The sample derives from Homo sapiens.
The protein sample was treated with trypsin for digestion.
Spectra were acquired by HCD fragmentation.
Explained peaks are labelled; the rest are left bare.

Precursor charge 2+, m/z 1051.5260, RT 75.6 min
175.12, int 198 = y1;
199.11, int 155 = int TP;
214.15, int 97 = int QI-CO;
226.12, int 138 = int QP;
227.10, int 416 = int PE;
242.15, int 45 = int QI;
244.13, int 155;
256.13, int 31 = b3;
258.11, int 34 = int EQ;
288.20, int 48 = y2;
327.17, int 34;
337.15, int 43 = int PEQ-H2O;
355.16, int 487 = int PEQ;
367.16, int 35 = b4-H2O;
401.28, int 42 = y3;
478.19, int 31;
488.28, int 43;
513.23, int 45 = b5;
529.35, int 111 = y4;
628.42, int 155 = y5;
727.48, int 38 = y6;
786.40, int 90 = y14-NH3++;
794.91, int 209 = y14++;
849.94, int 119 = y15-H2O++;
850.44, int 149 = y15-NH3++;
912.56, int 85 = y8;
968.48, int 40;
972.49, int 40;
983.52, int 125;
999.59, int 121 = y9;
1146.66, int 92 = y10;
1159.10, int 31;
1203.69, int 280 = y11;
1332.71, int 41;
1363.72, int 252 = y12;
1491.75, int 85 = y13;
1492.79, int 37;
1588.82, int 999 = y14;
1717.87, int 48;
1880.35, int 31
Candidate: GTPEQPQC[Carbamidomethyl]GFSNAVVQILR isolated at M+1
How sure: fairly high, 90%
Close rivals: none in contention
Calculated monoisotopic mass: 2100.0422 Da
Backbone bonds with an ion: 14 of 18
Order taken from the database: G1-P3, E4-Q5, N12-A13